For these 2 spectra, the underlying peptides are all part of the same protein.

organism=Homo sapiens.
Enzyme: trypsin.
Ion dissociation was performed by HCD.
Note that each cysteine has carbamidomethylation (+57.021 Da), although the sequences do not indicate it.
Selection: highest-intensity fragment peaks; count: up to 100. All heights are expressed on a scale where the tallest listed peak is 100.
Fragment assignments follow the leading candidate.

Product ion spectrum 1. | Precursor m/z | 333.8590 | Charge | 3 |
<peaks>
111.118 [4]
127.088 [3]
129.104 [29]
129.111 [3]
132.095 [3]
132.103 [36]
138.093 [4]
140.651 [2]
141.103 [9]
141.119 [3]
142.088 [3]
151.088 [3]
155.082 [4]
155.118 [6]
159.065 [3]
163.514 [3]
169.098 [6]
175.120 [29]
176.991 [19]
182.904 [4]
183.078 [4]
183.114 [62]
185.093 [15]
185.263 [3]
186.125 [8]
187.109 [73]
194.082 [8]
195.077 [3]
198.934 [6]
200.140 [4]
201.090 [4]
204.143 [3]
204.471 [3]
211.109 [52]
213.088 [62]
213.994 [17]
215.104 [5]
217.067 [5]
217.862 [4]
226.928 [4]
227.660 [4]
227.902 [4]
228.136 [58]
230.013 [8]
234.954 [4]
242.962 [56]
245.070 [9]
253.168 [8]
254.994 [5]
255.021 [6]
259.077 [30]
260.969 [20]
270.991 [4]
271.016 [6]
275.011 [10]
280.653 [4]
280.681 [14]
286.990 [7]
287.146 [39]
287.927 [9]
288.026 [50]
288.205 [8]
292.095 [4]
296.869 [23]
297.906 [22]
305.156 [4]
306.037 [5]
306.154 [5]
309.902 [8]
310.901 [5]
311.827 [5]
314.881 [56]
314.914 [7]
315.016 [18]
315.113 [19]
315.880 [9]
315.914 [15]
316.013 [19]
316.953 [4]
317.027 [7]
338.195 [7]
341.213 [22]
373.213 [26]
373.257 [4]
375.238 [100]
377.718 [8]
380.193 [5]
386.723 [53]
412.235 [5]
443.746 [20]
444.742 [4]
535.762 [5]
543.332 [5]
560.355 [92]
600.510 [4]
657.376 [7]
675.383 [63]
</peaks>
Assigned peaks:
- y(1) +R, 175.120
- y(2) +I, 288.205
- y(3) +S, 375.238
- y(5) +GK, 560.355
- y(5)²⁺, 280.681
- y(6) +D, 675.383
- y(6)²⁺, 338.195
- y(7)²⁺ +P, 386.723
- y(8)²⁺ +N, 443.746
- b(2) +LN, 228.136
- y(5)-NH3, 543.332
- y(6)-H2O, 657.376
- y(7)-H2O²⁺, 377.718
- b(2)-NH3, 211.109
- a(2), 200.140
Candidate: LNPDGKSIR
Confidence: 0.99
Next best: none

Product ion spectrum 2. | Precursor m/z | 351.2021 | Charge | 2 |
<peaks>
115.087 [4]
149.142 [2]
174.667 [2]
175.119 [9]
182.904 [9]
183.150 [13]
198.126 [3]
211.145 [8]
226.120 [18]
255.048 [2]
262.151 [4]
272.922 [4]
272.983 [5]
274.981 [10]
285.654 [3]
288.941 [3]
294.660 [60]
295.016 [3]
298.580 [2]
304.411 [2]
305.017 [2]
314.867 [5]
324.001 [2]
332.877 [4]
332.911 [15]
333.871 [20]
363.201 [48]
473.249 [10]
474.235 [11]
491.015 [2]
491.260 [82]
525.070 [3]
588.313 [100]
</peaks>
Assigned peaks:
- y(1) +R, 175.119
- y(2) +S, 262.151
- y(3) +T, 363.201
- y(4) +Q, 491.260
- y(5) +P, 588.313
- y(5)²⁺, 294.660
- b(2) +IP, 211.145
- y(4)-H2O, 473.249
- y(4)-NH3, 474.235
- y(5)-H2O²⁺, 285.654
- a(2), 183.150
- internal-PQ-CO, 198.126
- internal-PQ, 226.120
Candidate: IPQTSR
Confidence: 0.99
Next best: none

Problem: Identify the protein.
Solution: DnaJ homolog subfamily B member 1 (DNAJB1, P25685).

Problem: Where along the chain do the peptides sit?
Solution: LNPDGKSIR (190-198), IPQTSR (326-331).

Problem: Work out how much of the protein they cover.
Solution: Of 340 residues, they cover 15 (4%).